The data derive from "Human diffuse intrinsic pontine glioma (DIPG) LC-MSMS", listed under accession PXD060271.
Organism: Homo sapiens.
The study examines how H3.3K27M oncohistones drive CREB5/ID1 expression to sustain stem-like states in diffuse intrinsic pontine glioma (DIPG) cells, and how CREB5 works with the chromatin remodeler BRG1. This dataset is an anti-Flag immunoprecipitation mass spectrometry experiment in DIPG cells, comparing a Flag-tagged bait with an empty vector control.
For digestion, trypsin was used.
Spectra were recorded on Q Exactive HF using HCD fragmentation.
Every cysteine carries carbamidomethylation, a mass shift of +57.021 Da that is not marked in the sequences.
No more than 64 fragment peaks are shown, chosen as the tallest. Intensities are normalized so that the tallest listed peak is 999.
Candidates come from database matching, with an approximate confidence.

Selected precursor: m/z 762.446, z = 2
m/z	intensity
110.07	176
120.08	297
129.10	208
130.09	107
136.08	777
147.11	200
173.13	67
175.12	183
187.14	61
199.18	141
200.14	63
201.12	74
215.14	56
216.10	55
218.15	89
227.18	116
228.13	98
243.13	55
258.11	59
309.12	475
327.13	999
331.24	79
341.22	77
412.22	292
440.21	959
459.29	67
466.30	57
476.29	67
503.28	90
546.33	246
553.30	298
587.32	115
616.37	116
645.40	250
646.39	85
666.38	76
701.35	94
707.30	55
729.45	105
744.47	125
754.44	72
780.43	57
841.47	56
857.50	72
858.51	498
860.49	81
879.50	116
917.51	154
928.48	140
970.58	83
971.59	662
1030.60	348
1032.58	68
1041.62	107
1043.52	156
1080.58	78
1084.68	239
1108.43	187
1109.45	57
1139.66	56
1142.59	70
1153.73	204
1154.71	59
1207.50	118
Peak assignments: 147.11 = y1 +K, 218.15 = y2 +A, 331.24 = y3 +L, 459.29 = y4 +Q, 546.33 = y5 +S, 645.40 = y6 +V, 744.47 = y7 +V, 858.51 = y8 +N, 971.59 = y9 +L, 1084.68 = y10 +L, 327.13 = b3 +(pyro)-ESQ, 440.21 = b4 +L, 553.30 = b5 +L, 666.38 = b6 +L, 780.43 = b7 +N, 879.50 = b8 +V, 129.10 = y1-H2O, 130.09 = y1-NH3, 200.14 = y2-H2O, 201.12 = y2-NH3, 841.47 = y8-NH3, 309.12 = b3-H2O, 412.22 = a4, 199.18 = LL-CO internal, 216.10 = SQ internal, 227.18 = LL internal, 228.13 = LN internal, 341.22 = LLN internal
Proposed peptide: (pyro)-ESQLLLNVVSQLAK
Confidence: 75%
Competing matches: something unlisted (25%)
Neutral mass: 1522.877 Da